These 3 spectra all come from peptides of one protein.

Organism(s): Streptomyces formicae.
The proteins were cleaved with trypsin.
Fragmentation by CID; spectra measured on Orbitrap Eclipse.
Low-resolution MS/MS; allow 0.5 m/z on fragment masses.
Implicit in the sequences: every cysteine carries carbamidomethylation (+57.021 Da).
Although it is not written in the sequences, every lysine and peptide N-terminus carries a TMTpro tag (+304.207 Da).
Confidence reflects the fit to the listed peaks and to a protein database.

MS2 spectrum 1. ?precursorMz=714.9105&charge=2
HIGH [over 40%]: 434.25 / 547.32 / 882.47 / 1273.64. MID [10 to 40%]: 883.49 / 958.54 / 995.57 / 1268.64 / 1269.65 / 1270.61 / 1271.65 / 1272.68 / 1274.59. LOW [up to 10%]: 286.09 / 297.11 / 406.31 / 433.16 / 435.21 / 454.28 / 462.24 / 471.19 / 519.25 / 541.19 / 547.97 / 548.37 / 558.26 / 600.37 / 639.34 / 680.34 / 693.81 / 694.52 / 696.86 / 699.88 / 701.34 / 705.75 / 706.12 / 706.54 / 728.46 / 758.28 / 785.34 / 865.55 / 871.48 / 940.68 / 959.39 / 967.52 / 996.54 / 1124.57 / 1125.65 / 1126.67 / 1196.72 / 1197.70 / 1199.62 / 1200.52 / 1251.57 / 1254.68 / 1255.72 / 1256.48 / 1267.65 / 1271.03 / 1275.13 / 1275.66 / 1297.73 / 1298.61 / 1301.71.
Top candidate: EIPGGLSPAQR
P(correct): 99%
Peak assignments: y9 at 882.47, b2 at 547.32, b1 at 434.25, y10 at 995.57, b7 at 958.54, y9 isotope at 883.49, b10 at 1254.68, a2 at 519.25, b6 at 871.48, y4 at 471.19, a1 at 406.31, y4-NH3 at 454.28, y10 isotope at 996.54, precursor-H2O 2+ at 706.12, y5 at 558.26, y8 at 785.34, b1 isotope at 435.21, b10 isotope at 1255.72, b4 at 701.34, b9 at 1126.67, b7-H2O at 940.68, y5-NH3 at 541.19, b7 isotope at 959.39

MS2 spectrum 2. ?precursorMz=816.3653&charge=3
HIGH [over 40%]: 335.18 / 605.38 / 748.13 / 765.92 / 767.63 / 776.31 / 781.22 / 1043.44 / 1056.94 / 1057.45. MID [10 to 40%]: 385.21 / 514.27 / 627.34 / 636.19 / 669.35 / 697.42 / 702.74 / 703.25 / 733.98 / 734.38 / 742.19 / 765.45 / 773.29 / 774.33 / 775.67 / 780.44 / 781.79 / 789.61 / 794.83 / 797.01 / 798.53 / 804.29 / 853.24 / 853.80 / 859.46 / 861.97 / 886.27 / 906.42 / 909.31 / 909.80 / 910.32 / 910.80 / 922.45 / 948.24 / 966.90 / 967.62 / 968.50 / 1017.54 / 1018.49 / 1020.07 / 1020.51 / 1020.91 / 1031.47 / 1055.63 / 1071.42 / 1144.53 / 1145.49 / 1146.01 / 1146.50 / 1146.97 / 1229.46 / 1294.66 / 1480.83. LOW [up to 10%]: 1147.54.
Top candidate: NSYDSGDWFNALHWDCR
P(correct): 99%
Peak assignments: b15 2+ at 1056.94, b11 2+ at 781.22, b7 at 1043.44, y2 at 335.18, y5 at 773.29, b6-H2O at 910.32, b13 2+ at 906.42, y8 at 1071.42, y6 at 886.27, y4 at 636.19, y10 2+ at 703.25, y5 isotope at 774.33, b8 at 1229.46, b3 at 669.35

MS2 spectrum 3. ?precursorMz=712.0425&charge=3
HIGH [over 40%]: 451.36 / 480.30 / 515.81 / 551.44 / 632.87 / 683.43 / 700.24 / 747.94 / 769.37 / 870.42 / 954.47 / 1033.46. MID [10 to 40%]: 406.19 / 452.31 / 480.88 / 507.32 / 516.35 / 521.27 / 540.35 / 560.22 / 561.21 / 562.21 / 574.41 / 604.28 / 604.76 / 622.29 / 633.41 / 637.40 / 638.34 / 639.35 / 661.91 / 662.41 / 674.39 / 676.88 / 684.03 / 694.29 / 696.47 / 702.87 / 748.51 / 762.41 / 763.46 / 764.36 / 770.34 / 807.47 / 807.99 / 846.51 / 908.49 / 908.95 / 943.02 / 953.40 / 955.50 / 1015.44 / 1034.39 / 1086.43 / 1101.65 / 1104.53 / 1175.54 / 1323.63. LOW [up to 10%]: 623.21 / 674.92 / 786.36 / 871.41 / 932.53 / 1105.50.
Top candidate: VGLTGNLAAYTFTDSSGR
P(correct): 99%
Peak assignments: b9 2+ at 551.44, b11 2+ at 683.43, b12-H2O 2+ at 747.94, b10 2+ at 632.87, y7 at 769.37, y8 at 870.42, y9 at 1033.46, y6 at 622.29, b13 2+ at 807.47, y5 at 521.27, b15 2+ at 908.49, y10 at 1104.53, b11-H2O 2+ at 674.39, b6 at 846.51, y9-H2O at 1015.44, y4 at 406.19, y7 isotope at 770.34, b16-H2O 2+ at 943.02, b9 at 1101.65, y9 isotope at 1034.39, y6-H2O at 604.28, b3 at 574.41, y11 at 1175.54, y10 isotope at 1105.50, y8 isotope at 871.41, y6 isotope at 623.21

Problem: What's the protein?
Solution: Neopullulanase / Maltodextrin glucosidase (KY5_2221c, A0A291Q692).

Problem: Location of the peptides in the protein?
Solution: EIPGGLSPAQR (99-109), VGLTGNLAAYTFTDSSGR (633-650), NSYDSGDWFNALHWDCR (737-753).

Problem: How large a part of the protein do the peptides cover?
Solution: The peptides cover 46 of the 906 residues, i.e. 5%.